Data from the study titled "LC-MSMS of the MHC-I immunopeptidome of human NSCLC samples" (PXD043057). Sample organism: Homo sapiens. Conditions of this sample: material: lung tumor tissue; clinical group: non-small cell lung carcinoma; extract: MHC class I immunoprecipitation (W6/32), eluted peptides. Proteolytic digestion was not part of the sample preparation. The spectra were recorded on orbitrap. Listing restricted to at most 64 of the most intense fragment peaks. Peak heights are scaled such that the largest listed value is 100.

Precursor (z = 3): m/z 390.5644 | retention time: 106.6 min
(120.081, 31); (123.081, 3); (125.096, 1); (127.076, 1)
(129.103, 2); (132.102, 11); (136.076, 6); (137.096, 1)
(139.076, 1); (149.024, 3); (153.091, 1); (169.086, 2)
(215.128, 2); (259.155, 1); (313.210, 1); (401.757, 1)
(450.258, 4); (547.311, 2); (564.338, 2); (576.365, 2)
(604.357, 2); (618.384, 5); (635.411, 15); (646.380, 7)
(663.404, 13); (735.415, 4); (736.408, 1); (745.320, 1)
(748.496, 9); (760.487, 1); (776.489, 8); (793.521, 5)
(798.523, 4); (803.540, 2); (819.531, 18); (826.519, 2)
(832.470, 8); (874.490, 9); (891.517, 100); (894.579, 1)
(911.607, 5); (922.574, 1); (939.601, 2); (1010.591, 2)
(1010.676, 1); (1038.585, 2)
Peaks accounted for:
mz,ion
891.517,b8
120.081,imm. F
635.411,a6
663.404,b6
132.102,y1
748.496,a7
874.490,b8-NH3
776.489,b7
646.380,b6-NH3
450.258,b4-NH3
1010.591,a9
1038.585,b9
547.311,b5-NH3
564.338,b5
Candidates, best first:
#1 RPRGPVIDFL, probability 99%
Molecular formula: C54H88N16O13
Error: -0.3 ppm
Intensity explained: 70%
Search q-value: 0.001
Source protein: Mucin-4 (MUC4, Q99102)
Residues: 5239-5248
Species: Homo sapiens
Neutral mass: 1168.671 Da